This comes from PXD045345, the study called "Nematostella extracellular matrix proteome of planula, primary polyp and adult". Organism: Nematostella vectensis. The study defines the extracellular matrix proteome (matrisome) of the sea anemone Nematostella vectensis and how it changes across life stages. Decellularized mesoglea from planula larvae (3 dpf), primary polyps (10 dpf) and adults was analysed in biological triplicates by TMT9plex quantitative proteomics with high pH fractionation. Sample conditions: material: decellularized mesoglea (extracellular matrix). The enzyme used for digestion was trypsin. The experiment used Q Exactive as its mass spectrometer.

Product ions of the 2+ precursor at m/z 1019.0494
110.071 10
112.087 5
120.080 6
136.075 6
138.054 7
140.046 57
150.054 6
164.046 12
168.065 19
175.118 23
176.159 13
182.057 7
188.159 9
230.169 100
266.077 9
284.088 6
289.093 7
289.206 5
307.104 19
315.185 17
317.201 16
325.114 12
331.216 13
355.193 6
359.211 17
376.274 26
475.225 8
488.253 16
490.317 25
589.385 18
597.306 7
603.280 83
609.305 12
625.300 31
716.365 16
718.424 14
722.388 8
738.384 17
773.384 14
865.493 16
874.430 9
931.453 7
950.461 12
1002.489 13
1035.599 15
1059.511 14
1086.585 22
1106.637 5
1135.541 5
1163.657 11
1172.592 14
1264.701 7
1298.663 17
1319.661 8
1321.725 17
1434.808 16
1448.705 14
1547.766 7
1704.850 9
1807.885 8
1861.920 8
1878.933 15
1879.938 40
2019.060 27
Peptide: (+229.16)-EEDIGTGAGLFEVNK(+229.16)
P(correct): 99%
Modifications: a TMT 6/10/11-plex tag on the N-terminus and a TMT 6/10/11-plex tag on K15; Elemental formula: C84[13C]8H147N19[15N]2O30; Monoisotopic mass: 2036.0832 Da; Bond coverage: 14 of 14; Measured neutral mass: 2036.084 Da; Residues whose order the peaks leave open: none
Annotation:
110.071 10 ?
112.087 5 ?
120.080 6 Imm-F
136.075 6 ?
138.054 7 ?
140.046 57 ?
150.054 6 ?
164.046 12 ?
168.065 19 ?
175.118 23 ?
176.159 13 ?
182.057 7 ?
188.159 9 ?
230.169 100 intact tag
266.077 9 ?
284.088 6 ?
289.093 7 ?
289.206 5 ?
307.104 19 ?
315.185 17 ?
317.201 16 ?
325.114 12 ?
331.216 13 a1
355.193 6 ?
359.211 17 b1
376.274 26 y1
475.225 8 ?
488.253 16 b2
490.317 25 y2
589.385 18 y3
597.306 7 ?
603.280 83 b3
609.305 12 ?
625.300 31 ?
716.365 16 b4
718.424 14 y4
722.388 8 ?
738.384 17 ?
773.384 14 b5
865.493 16 y5
874.430 9 b6
931.453 7 b7
950.461 12 ?
1002.489 13 b8
1035.599 15 y7
1059.511 14 b9
1086.585 22 ?
1106.637 5 y8
1135.541 5 ?
1163.657 11 y9
1172.592 14 b10
1264.701 7 y10
1298.663 17 ?
1319.661 8 b11
1321.725 17 y11
1434.808 16 y12
1448.705 14 b12
1547.766 7 b13
1704.850 9 ?
1807.885 8 ?
1861.920 8 ?
1878.933 15 ?
1879.938 40 ?
2019.060 27 ?